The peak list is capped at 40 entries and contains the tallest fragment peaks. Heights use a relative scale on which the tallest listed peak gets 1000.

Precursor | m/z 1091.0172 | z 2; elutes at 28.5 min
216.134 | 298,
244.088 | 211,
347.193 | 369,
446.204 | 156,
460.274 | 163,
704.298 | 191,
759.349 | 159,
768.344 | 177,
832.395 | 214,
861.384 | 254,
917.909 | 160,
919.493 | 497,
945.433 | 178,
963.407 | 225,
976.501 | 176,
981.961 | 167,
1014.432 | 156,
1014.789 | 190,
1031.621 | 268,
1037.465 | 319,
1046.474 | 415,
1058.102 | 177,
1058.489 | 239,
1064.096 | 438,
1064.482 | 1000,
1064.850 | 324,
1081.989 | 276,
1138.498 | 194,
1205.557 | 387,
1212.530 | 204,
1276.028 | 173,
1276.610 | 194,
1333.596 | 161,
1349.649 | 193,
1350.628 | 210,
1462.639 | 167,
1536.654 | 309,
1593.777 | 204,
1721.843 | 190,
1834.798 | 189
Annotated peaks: 347.193: y3 +KEA | 460.274: y4 +L | 1349.649: y11 | 446.204: b4 | 704.298: b6 +EE | 832.395: b7 +K | 1205.557: b10 +MEI | 1333.596: b11 +Q | 1462.639: b12 +E | 861.384: b14^2+ +MQ | 917.909: b15^2+ +L | 981.961: b16^2+ +K | 1046.474: b17^2+ +E | 945.433: b8-H2O | 1081.989: prec-H2O^2+
Best match: AMKDEEKMEIQEMQLKEA 0.75; or AMKDEEKMELQEMQLKEA 0.25
Observed mass: 2180.020 Da

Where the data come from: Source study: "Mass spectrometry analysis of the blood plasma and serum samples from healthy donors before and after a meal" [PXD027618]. organism=Homo sapiens. Recorded for this sample: material: blood serum; clinical group: healthy; extract: endogenous peptides (below 10 kDa ultrafiltrate, C18 desalted). Keep in mind that nobody digested this sample with a protease before measuring it. Acquisition instrument: Q Exactive HF.